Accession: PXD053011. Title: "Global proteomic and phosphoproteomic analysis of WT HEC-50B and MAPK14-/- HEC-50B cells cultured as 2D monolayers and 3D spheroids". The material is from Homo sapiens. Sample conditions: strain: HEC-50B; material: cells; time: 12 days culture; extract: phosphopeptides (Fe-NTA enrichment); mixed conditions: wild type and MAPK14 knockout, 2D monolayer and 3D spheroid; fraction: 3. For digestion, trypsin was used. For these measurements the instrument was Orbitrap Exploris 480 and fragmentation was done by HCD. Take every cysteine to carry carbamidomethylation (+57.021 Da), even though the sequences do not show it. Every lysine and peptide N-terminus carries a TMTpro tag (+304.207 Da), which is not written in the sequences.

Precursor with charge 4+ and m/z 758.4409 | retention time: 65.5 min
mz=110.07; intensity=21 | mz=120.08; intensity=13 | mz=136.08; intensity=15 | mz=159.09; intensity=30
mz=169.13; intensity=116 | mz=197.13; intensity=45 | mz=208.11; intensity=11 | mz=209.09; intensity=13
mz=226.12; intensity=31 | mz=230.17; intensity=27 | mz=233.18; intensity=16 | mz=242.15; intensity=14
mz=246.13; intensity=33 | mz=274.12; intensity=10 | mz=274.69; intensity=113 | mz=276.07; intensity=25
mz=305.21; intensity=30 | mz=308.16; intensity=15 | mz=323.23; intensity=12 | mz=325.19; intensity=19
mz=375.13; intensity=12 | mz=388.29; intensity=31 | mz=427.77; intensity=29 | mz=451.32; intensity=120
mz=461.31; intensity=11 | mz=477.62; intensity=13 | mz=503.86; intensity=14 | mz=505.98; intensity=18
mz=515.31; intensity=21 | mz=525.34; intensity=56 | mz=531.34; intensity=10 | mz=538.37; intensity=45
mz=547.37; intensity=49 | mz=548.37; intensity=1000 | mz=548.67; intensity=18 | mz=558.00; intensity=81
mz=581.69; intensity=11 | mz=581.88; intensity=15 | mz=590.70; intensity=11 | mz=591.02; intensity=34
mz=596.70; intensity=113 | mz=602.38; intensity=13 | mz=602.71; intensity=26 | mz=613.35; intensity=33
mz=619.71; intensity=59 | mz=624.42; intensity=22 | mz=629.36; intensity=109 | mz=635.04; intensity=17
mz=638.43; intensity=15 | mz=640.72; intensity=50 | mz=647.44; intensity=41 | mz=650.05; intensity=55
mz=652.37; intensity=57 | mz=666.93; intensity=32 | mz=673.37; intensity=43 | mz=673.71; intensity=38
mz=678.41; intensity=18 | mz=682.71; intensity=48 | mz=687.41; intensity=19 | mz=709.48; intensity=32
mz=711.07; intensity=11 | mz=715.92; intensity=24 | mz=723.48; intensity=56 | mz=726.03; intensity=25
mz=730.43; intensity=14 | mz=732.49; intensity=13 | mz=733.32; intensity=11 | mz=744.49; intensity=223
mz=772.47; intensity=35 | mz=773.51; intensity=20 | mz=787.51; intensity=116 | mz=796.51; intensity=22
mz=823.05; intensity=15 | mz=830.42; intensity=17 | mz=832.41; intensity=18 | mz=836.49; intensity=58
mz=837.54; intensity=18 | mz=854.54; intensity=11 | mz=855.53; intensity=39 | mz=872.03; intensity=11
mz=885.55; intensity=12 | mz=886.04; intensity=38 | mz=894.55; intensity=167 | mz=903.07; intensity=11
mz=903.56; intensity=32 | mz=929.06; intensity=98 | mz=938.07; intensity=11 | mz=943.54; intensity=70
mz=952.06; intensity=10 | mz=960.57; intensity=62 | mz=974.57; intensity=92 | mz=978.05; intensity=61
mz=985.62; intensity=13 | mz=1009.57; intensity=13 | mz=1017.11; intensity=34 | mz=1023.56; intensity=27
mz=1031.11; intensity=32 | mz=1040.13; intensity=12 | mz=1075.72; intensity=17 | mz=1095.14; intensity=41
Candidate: RKLS[Phospho]SIGIQVDCIQPVPK
P(correct): 75%
Alternatives: RKLSS[Phospho]IGIQVDCIQPVPK (prob. 25%)
Protein's organism: Homo sapiens | Precursor neutral mass: 3029.734 Da
Identified fragments for the first candidate: 169.13 = PV-CO internal, 197.13 = PV internal, 226.12 = QP internal, 242.15 = IQ internal, 246.13 = CI-CO internal, 274.12 = CI internal, 274.69 = y2 2+, 276.07 = DC internal, 305.21 = intact tag, 325.19 = QPV internal, 375.13 = VDC internal, 451.32 = y1, 477.62 = b7 3+, 503.86 = b3 2+, 515.31 = b8 3+, 531.34 = y2-NH3, 538.37 = b4-H3PO4 2+, 548.37 = y2, 558.00 = b9 3+, 581.88 = b5-H3PO4 2+, 591.02 = b10 3+, 629.36 = b11 3+, 638.43 = b6-H3PO4 2+, 647.44 = y3, 666.93 = b7-H3PO4 2+, 678.41 = b6-H2O 2+, 682.71 = b12 3+, 687.41 = b6 2+, 715.92 = b7 2+, 723.48 = b8-H3PO4 2+, 744.49 = y4, 772.47 = b8 2+, 787.51 = b9-H3PO4 2+, 836.49 = b9 2+, 855.53 = y5-NH3, 886.04 = b10 2+, 894.55 = b11-H3PO4 2+, 943.54 = b11 2+, 974.57 = b12-H3PO4 2+, 1023.56 = b12 2+, 1031.11 = b13-H3PO4 2+, 1075.72 = b4-H3PO4, 1095.14 = b14-H3PO4 2+